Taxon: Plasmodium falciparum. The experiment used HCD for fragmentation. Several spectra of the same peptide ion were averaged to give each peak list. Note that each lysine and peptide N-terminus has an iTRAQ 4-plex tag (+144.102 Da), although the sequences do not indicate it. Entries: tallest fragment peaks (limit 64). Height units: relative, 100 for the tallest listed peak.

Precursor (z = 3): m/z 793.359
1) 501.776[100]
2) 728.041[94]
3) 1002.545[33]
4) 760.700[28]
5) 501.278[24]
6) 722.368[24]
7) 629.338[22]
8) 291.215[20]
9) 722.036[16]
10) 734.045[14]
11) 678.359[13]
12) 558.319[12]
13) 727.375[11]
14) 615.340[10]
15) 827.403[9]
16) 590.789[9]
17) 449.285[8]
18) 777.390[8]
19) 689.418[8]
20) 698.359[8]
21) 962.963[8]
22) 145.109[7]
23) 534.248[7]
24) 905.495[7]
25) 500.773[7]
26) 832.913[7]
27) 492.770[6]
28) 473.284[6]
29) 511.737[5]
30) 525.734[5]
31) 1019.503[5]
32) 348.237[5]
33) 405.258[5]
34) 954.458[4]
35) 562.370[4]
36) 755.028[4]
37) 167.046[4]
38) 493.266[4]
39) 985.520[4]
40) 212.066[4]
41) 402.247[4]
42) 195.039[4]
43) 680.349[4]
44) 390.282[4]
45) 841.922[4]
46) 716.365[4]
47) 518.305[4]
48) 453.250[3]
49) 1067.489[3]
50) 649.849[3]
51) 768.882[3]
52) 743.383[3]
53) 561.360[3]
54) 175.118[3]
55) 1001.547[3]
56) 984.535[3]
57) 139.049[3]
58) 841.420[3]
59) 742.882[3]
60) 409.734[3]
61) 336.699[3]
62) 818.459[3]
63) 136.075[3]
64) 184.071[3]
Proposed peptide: INEQS(ph)EGS(ph)NLPSEQNKR
Est. probability: 0.99
Alternative assignments: none found
Mods: phosphorylation on S5 and phosphorylation on S8
Formula: C85[13C]6H154N28[15N]2O40P2
Calculated monoisotopic mass: 2377.0556 Da
Peak annotations: y1 175.118 | y3 561.360 | y4 689.418 | y5 818.459 | y5²⁺ 409.734 | y6 905.495 | y6²⁺ 453.250 | y7 1002.545 | y7²⁺ 501.776 | y8²⁺ 558.319 | y9²⁺ 615.340 | b3 501.278 | b4 629.338 | y4-NH3²⁺ 336.699 | y7-H2O 984.535 | y7-NH3 985.520 | y7-H2O²⁺ 492.770 | y7-NH3²⁺ 493.266 | y10-H3PO4²⁺ 649.849 | y11-H3PO4²⁺ 678.359 | y12-H3PO4²⁺ 742.882 | b5-H3PO4 698.359 | b6-H3PO4 827.403 | a3 473.284 | precursor-H3PO4³⁺ 760.700 | intact tag 145.109 | y12-H3PO4²⁺ isotope 743.383